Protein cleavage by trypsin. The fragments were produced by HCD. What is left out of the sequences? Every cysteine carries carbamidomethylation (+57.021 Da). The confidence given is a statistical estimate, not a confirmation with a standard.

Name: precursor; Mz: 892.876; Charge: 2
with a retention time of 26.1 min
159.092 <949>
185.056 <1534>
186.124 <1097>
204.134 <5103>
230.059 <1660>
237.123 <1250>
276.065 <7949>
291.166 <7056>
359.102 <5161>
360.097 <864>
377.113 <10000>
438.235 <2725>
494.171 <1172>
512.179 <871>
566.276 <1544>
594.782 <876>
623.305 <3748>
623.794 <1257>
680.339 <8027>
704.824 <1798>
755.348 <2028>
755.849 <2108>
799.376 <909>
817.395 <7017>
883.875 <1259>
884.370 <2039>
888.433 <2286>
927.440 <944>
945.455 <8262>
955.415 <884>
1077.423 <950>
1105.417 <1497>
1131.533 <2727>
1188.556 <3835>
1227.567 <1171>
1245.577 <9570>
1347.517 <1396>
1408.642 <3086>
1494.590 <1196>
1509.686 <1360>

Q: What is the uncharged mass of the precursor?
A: It is 1783.737 Da, since (m/z − 1.00728) × 2 gives that value.

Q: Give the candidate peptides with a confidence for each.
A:
1) CDTYGGWGAHGGGAFSGK [99%]

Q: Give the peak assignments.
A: b3 = 377.113, y14 = 1245.577, y11 = 945.455, y8 = 680.339, b2 = 276.065, y3 = 291.166, y9 = 817.395, b3-H2O = 359.102, y2 = 204.134, y13 = 1188.556, y15 = 1408.642, y12 = 1131.533, y4 = 438.235, y10 = 888.433, y16++ M+1 = 755.849, prec-NH3++ = 884.370, y16++ = 755.348, y15++ = 704.824, y12++ = 566.276, b10 = 1105.417, b14 = 1347.517, y16 = 1509.686, prec-H2O++ = 883.875, b15 = 1494.590, y14-H2O = 1227.567, y2-H2O = 186.124, a10 = 1077.423, W immonium = 159.092, y11-H2O = 927.440, y13++ = 594.782

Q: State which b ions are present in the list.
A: b2, b3, b10, b14 and b15.

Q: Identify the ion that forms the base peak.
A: The peak at m/z 377.113 is b3: the first 3 residues (CDT), charge 1+.